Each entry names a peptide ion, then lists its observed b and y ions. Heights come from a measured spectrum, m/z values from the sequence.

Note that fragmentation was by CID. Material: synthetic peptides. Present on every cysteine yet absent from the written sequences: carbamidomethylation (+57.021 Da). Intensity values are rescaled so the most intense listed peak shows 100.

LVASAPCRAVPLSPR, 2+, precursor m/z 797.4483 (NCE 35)
272.172 11 y2
284.197 3 b3
359.204 9 y3
371.229 2 b4
428.229 2 b8^2
442.266 2 b5
448.277 3 y8^2
463.747 2 b9^2
472.288 2 y4
528.293 2 y9^2
539.319 2 b6
561.808 3 b11^2
569.341 85 y5
576.819 14 y10^2
612.338 27 y11^2
618.350 1 b12^2
655.854 8 y12^2
668.409 14 y6
691.372 10 y13^2
699.349 5 b7
710.392 5 b14^2
739.446 27 y7
740.906 13 y14^2
855.451 12 b8
895.547 4 y8
926.488 7 b9
1025.556 100 b10
1055.578 2 y9
1122.609 1 b11
1152.631 6 y10
1223.668 2 y11
1235.693 20 b12
1322.725 50 b13
1419.778 5 b14

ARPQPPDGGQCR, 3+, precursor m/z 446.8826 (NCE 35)
175.119 2 y1
227.132 6 b4^2
228.146 17 b2
232.108 2 y3^2
260.618 2 y4^2
275.658 36 b5^2
289.129 9 y5^2
324.185 20 b6^2
325.198 5 b3
335.150 8 y2
381.698 14 b7^2
395.169 39 y7^2
410.209 10 b8^2
438.720 9 b9^2
453.257 100 b4
463.208 7 y3
502.749 4 b10^2
520.230 8 y4
550.310 4 b5
556.251 33 y10^2
577.251 33 y5
582.764 2 b11^2
634.302 1 y11^2
692.278 25 y6
762.389 4 b7
789.331 36 y7
886.384 3 y8

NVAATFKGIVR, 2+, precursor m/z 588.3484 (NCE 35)
175.119 3 y1
214.119 16 b2
274.187 4 y2
285.156 17 b3
356.193 4 b4
360.232 2 y6^2
387.271 5 y3
410.756 9 y7^2
444.293 36 y4
446.274 16 y8^2
451.758 1 b9^2
457.241 6 b5
481.793 100 y9^2
501.293 3 b10^2
531.327 13 y10^2
572.388 27 y5
604.309 3 b6
719.456 26 y6
732.404 2 b7
789.425 3 b8
820.504 38 y7
891.541 31 y8
902.509 3 b9
962.578 46 y9
1001.578 4 b10

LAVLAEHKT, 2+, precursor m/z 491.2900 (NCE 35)
185.128 40 b2
248.160 12 y2
284.197 48 b3
349.695 5 y6^2
385.219 17 y3
397.281 17 b4
399.229 100 y7^2
431.761 58 b8^2
434.748 25 y8^2
468.318 17 b5
514.262 15 y4
585.299 65 y5
597.361 8 b6
698.383 87 y6
734.420 22 b7
797.452 38 y7
862.515 15 b8
868.489 5 y8

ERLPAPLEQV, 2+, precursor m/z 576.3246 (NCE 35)
246.145 6 y2
286.151 3 b2
375.187 4 y3
389.235 2 b7^2
399.235 8 b3
453.756 10 b8^2
517.785 45 b9^2
567.325 100 b5
585.324 40 y5
753.414 8 y7
777.462 11 b7
866.498 4 y8
906.504 15 b8
1034.563 2 b9

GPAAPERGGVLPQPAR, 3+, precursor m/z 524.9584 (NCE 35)
155.081 2 b2
226.119 10 b3
284.664 24 y5^2
297.156 18 b4
341.206 8 y6^2
343.209 9 y3
446.735 9 b10^2
447.761 1 y9^2
471.267 2 y4
503.277 60 b11^2
551.804 2 b12^2
568.320 53 y5
590.333 2 y11^2
615.833 3 b13^2
638.860 100 y12^2
664.359 1 b14^2
674.378 35 y13^2
679.352 1 b7
681.404 5 y6
709.897 39 y14^2
736.374 2 b8
892.464 6 b10
1005.548 12 b11

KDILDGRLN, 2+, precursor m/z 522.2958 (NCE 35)
244.129 28 b2
246.145 22 y2
357.213 33 b3
399.727 6 b7^2
456.269 28 b8^2
459.267 100 y4
470.297 22 b4
574.294 67 y5
585.324 50 b5
687.378 67 y6
800.462 61 y7
915.489 94 y8

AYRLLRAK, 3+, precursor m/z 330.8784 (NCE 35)
147.113 3 y1
196.108 2 b3^2
218.150 1 y2
235.108 3 b2
244.171 1 y4^2
252.650 8 b4^2
300.713 5 y5^2
309.192 3 b5^2
374.251 11 y3
378.764 42 y6^2
387.243 28 b6^2
391.209 7 b3
422.761 16 b7^2
460.295 100 y7^2
487.335 25 y4
504.293 3 b4
600.419 2 y5

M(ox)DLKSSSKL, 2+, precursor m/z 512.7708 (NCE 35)
260.197 6 y2
263.070 26 b2
325.198 1 y6^2
347.229 4 y3
376.154 34 b3
381.740 24 y7^2
434.261 6 y4
439.253 26 y8^2
447.223 100 b8^2
504.249 73 b4
521.293 16 y5
591.281 4 b5
649.388 24 y6
678.313 6 b6
762.472 26 y7
765.345 33 b7
877.499 3 y8
893.440 6 b8

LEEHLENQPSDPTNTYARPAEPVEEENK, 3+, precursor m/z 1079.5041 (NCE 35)
509.235 3 b4
519.241 3 y4
622.320 7 b5
648.284 2 y5
649.323 1 y11^2
751.362 8 b6
766.373 1 y13^2
816.897 1 y14^2
844.405 10 y7
865.405 7 b7
873.918 2 y15^2
973.447 100 y8
993.464 34 b8
1030.482 4 y18^2
1048.488 5 b18^2
1122.524 53 y20^2
1132.533 1 b20^2
1141.537 6 y10
1177.548 7 b10
1186.554 1 y21^2
1197.054 10 b21^2
1243.575 15 y22^2
1292.575 29 b11
1295.114 5 b23^2
1297.638 2 y11
1308.096 18 y23^2
1359.636 5 b24^2
1364.638 12 y24^2
1368.675 2 y12
1424.157 3 b25^2
1433.168 1 y25^2
1488.678 8 b26^2
1497.689 1 y26^2
1545.700 3 b27^2
1944.930 3 y17

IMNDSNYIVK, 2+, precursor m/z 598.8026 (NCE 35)
245.132 18 b2
246.181 7 y2
359.265 8 y3
474.202 7 b4
476.740 6 y8^2
522.329 4 y4
542.261 19 y9^2
561.234 7 b5
636.372 4 y5
675.277 1 b6
723.404 14 y6
838.340 15 b7
951.424 4 b8
952.473 100 y8
1050.492 9 b9
1083.514 7 y9

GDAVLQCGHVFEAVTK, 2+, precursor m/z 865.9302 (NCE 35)
248.160 3 y2
343.161 12 b4
347.229 7 y3
418.266 18 y4
456.245 11 b5
465.756 1 y8^2
494.267 1 y9^2
547.309 12 y5
574.282 5 y10^2
584.304 9 b6
592.779 3 b11^2
638.311 8 y11^2
657.301 3 b12^2
692.819 12 b13^2
694.377 100 y6
742.354 4 b14^2
744.334 30 b7
779.906 96 y14^2
792.877 7 b15^2
793.445 28 y7
801.356 16 b8
837.419 11 y15^2
930.504 19 y8
938.415 17 b9
987.526 55 y9
1037.483 38 b10
1147.556 100 y10
1184.552 16 b11
1275.615 47 y11
1313.594 32 b12
1384.631 24 b13
1388.699 38 y12
1483.700 51 b14
1487.767 1 y13
1584.748 9 b15